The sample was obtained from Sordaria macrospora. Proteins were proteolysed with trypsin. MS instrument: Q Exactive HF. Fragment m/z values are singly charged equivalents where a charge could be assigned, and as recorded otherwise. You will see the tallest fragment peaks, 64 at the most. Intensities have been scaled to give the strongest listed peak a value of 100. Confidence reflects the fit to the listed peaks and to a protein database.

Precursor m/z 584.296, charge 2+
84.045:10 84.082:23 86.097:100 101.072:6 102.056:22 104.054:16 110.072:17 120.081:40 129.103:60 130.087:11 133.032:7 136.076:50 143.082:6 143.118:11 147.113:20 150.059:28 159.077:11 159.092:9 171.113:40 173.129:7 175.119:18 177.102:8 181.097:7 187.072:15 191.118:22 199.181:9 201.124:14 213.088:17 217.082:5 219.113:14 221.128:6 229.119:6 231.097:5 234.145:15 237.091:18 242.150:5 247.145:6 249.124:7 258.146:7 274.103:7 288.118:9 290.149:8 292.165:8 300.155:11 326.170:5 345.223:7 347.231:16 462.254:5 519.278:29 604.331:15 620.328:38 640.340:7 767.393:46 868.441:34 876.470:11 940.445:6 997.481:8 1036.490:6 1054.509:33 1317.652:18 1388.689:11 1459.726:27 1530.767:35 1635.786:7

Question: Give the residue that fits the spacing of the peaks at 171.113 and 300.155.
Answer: The step is 129.042; glutamate (E) has residue mass 129.043 and matches it.

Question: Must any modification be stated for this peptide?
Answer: No reportable modification.

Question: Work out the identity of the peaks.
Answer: 147.113 (y1 +K), 234.145 (y2 +S), 347.231 (y3 +L), 462.254 (y4 +D), 519.278 (y5 +G), 620.328 (y6 +T), 767.393 (y7 +F), 868.441 (y8 +T), 997.481 (y9 +E), 1054.509 (y10 +G), 171.113 (b2 +LG), 300.155 (b3 +E), 129.103 (y1-H2O), 130.087 (y1-NH3), 1036.490 (y10-H2O), 143.118 (a2), 159.077 (int. TG), 173.129 (int. LS-CO), 187.072 (int. GE), 201.124 (int. LS), 213.088 (int. ET-H2O), 221.128 (int. TF-CO), 229.119 (int. DL), 231.097 (int. ET), 249.124 (int. TF), 274.103 (int. TGD), 288.118 (int. GET), 84.045 (immonium E-H2O), 84.082 (immonium K-NH3), 86.097 (immonium L/I), 102.056 (immonium E), 120.081 (immonium F)

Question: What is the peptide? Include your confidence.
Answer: LGETFTGDLSK
Posterior probability: 0.99

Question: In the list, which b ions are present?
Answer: b2 and b3.